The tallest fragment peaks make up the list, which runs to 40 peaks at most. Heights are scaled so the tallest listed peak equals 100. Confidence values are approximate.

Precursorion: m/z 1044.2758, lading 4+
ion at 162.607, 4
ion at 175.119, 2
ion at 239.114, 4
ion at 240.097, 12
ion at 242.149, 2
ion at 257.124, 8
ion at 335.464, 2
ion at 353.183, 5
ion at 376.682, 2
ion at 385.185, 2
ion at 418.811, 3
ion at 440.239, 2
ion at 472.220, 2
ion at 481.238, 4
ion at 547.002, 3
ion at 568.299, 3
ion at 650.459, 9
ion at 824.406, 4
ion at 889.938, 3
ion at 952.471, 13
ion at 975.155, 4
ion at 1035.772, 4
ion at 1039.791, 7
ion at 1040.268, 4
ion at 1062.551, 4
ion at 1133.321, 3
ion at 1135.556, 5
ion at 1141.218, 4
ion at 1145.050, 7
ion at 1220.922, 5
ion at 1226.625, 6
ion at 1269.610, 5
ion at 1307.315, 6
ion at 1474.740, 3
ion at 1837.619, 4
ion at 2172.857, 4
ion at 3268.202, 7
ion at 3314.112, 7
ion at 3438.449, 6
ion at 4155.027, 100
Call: QQIQQQQQLQHQQQIQQQQAQQQQQIQQQQQHR
Assignment confidence: 0.90
Mods: none | Elemental formula: C170H277N65O59 | Mass error: +1.6 ppm | From protein: Delphilin (grid2ipa, A0A6P6KII4) | Position in protein: 1314-1346
Identified fragments: 175.12: y1; 239.11: b2-H2O; 240.10: b2-NH3; 257.12: b2; 353.18: b3-NH3; 385.19: QQQ internal; 440.24: y3; 481.24: b4-NH3; 568.30: y4; 824.41: y6; 952.47: y7; 975.16: y23(3+); 1039.79: prec-H2O(4+); 1062.55: b17-H2O(2+); 1135.56: b18(2+); 1145.05: y18(2+); 1226.63: b20-NH3(2+)

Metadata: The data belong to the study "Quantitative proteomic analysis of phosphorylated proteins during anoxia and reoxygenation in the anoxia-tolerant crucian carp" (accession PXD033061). The biological source of the sample is Carassius carassius. Sample details: material: brain; extract: phosphopeptides (TiO2 enrichment). Protein digestion was performed with trypsin. The data come from Q Exactive.